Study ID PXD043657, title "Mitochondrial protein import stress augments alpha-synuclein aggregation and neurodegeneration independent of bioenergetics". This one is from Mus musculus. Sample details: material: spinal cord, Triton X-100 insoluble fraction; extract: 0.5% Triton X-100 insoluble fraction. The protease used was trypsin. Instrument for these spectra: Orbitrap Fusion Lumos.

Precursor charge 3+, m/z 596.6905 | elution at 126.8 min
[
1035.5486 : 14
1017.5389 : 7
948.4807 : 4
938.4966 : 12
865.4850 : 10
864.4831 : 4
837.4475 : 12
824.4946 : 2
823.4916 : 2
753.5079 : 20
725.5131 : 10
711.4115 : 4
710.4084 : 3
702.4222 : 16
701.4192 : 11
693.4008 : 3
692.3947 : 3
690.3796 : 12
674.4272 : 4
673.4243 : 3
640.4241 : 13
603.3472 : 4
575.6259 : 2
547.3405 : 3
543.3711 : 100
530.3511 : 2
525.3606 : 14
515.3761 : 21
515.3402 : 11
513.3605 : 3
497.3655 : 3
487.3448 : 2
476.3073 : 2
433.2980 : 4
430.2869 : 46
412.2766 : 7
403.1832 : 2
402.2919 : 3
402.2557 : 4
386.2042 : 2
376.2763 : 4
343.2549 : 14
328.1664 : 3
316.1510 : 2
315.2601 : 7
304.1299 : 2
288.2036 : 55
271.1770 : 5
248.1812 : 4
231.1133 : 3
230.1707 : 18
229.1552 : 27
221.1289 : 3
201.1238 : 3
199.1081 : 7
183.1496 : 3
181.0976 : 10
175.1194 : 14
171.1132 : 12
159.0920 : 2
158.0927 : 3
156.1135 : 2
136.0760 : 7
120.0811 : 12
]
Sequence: [+229.1629]-ISLPLPTFSSLN[+0.9840]LR
Confidence: confident
PTMs: a TMT 6/10/11-plex tag on the N-terminus and deamidation on N12
Formula: C80[13C]4H139N18[15N]O23
Intensity explained: 74%
Bond coverage: 11 of 13
Protein match: Vimentin (Vim, P20152)
Precursor neutral mass: 1787.050 Da
Ions assigned: 120.08 (immonium F) | 158.09 (y_1-NH3) | 171.11 (internal PT-CO) | 175.12 (y_1) | 181.10 (internal PT-H2O) | 199.11 (internal PT) | 201.12 (internal SL) | 230.17 (intact tag) | 271.18 (y_2-NH3) | 288.20 (y_2) | 315.26 (a_1) | 316.15 (internal SLN[+0.9840]) | 343.25 (b_1) | 386.20 (y_3-NH3) | 402.29 (a_2) | 403.18 (internal SSLN[+0.9840]) | 412.28 (b_2-H2O) | 430.29 (b_2) | 515.38 (a_3) | 525.36 (b_3-H2O) | 543.37 (b_3) | 603.35 (y_5) | 640.42 (b_4) | 690.38 (y_6) | 725.51 (a_5) | 753.51 (b_5) | 837.45 (y_7) | 938.50 (y_8) | 1017.54 (y_9-H2O) | 1035.55 (y_9)